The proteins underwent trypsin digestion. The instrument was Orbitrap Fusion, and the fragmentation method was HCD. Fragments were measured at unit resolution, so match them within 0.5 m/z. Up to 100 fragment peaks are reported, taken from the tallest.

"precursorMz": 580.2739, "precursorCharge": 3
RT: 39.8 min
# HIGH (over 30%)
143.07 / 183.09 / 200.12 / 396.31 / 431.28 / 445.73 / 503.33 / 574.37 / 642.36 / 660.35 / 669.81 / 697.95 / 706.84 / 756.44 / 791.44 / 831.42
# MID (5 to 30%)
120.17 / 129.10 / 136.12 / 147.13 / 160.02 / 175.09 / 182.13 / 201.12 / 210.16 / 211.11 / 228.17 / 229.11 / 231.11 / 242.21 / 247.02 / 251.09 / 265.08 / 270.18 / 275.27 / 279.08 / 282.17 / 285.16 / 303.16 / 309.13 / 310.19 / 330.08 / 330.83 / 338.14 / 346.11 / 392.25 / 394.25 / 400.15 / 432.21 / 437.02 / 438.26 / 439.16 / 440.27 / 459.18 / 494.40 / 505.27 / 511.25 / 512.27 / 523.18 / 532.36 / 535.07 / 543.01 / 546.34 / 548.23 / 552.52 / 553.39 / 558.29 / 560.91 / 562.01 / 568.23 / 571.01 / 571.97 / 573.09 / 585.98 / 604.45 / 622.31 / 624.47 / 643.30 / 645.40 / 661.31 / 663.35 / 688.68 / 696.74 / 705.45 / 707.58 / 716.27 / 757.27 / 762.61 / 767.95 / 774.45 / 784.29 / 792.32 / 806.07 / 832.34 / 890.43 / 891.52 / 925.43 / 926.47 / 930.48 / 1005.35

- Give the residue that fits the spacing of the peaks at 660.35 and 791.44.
  The separation is 131.09, consistent with methionine (M) at residue mass 131.04.

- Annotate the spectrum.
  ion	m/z
y1-H2O	129.10
Y immonium	136.12
y1	147.13
a2	200.12
b2-H2O	210.16
b2	228.17
y2	303.16
b3-NH3 or b5++	310.19
y6++	396.31
y3	431.28
y3 isotope	432.21
b4-H2O	438.26
y7++	445.73
y8++	503.33
y4	546.34
y9++	560.91
precursor-H2O+++	574.37
y10++	642.36
y5	660.35
y5 isotope	661.31
y11++	706.84
y12++	756.44
y6	791.44
y6 isotope	792.32
y13++	806.07
y7	890.43
y7 isotope	891.52
y8	1005.35

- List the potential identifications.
  QVVEYDDVMNDQRK - 99%